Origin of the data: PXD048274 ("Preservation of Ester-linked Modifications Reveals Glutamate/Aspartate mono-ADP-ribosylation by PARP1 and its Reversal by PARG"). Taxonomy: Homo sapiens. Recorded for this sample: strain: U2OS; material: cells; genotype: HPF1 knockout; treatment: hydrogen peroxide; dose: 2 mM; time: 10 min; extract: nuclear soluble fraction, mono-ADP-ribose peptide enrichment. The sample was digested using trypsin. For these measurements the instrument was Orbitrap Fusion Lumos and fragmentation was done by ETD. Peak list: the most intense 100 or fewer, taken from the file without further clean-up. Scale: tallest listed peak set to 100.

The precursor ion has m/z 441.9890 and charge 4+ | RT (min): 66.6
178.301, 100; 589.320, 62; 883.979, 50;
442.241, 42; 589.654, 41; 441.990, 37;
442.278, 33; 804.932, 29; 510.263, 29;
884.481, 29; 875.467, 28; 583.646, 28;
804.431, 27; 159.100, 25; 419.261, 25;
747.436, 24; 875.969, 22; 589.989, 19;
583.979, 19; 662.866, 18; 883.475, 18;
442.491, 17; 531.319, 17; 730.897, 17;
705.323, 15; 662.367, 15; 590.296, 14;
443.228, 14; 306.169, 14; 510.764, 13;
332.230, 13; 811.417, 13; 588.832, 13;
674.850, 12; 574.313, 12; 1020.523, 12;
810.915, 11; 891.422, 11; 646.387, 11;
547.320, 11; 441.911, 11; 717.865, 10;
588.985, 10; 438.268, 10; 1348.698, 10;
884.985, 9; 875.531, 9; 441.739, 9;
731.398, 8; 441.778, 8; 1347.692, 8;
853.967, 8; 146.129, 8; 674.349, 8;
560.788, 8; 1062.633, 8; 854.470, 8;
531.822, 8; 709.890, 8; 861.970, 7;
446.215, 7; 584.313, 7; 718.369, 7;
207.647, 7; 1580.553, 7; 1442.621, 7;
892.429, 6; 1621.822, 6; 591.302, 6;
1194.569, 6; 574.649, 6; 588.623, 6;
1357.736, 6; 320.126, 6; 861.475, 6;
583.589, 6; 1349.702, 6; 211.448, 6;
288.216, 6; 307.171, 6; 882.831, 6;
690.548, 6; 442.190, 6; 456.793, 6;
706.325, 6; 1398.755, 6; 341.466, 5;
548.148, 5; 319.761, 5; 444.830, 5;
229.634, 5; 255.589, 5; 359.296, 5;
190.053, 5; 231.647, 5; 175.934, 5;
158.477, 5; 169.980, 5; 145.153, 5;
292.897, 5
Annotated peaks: 159.100 [z1] | 306.169 [z2] | 705.323 [z5] | 891.422 [z7] | 446.215 [z7^2+] | 510.263 [z8^2+] | 560.788 [z9^2+] | 1347.692 [z11] | 674.349 [z11^2+] | 717.865 [z12^2+] | 810.915 [z14^2+] | 146.129 [c1] | 332.230 [c3] | 419.261 [c4] | 547.320 [c5] | 646.387 [c6] | 747.436 [c7] | 438.268 [c8^2+] | 531.319 [c10^2+] | 662.367 [c12^2+] | 730.897 [c13^2+] | 804.431 [c14^2+] | 591.302 [z4+1] | 892.429 [z7+1] | 1020.523 [z8+1] | 1348.698 [z11+1] | 1621.822 [z14+1] | 441.990 [p^4+] | 588.985 [p^3+] | 307.171 [z2 M+1] | 442.241 [p^4+ M+1] | 442.491 [p^4+ M+2] | 510.764 [z8^2+ M+1] | 531.822 [c10^2+ M+1] | 662.866 [c12^2+ M+1] | 674.850 [z11^2+ M+1] | 706.325 [z5 M+1] | 718.369 [z12^2+ M+1] | 731.398 [c13^2+ M+1] | 804.932 [c14^2+ M+1] | 811.417 [z14^2+ M+1] | 1349.702 [z11+1 M+1]
Best hit: KSVSQVTKSVDFHFR (0.99)
Mass error: -2.8 ppm
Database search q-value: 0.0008
Source protein: Targeting protein for Xklp2 (TPX2, Q9ULW0)
Taxon: Homo sapiens
Residues the ladder does not order: S2-V3, S9-V10, D11-F12